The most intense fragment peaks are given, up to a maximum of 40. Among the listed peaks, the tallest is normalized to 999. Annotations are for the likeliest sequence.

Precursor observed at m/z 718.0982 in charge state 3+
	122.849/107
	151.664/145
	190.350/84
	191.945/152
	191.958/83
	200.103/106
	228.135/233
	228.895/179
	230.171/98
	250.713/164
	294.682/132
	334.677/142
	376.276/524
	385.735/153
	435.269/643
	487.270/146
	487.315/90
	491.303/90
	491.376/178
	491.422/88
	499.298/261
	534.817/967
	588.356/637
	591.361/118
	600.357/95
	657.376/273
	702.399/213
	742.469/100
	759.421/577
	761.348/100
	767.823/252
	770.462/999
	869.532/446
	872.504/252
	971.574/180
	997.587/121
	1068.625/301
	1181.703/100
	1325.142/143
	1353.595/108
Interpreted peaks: 376.276 [y1] | 491.303 [y2] | 588.356 [y3] | 294.682 [y3++] | 702.399 [y4] | 759.421 [y5] | 872.504 [y6] | 971.574 [y7] | 600.357 [b4] | 657.376 [b5] | 770.462 [b6] | 869.532 [b7] | 997.587 [b8] | 1068.625 [b9] | 1181.703 [b10] | 742.469 [a6] | 200.103 [int(QA)] | 228.135 [int(VQ)] | 230.171 [whole tag]
Suggested sequence: [TMT6plex]-LAADGLVQAIVLGNPDK[TMT6plex] (prob. 0.99)
Modifications: a TMT 6/10/11-plex tag on the N-terminus and a TMT 6/10/11-plex tag on K17; Precursor error: +2.7 ppm; Share of listed intensity explained: 56%; Backbone bonds with an ion: 13 of 16

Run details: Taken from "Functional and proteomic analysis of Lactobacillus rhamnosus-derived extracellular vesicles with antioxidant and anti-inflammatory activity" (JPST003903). Species of origin: Lacticaseibacillus rhamnosus. Sample details: strain: BS-Pro-8 (KCTC 15876BP); material: bacterial vesicles (extracellular vesicles and cell-derived vesicles, pooled); method: TMT 6-plex, nano-LC C18, Orbitrap Exploris 480; tmt channels: extracellular vesicles and cell-derived vesicles. Protein cleavage by trypsin. How were the ions fragmented? By HCD.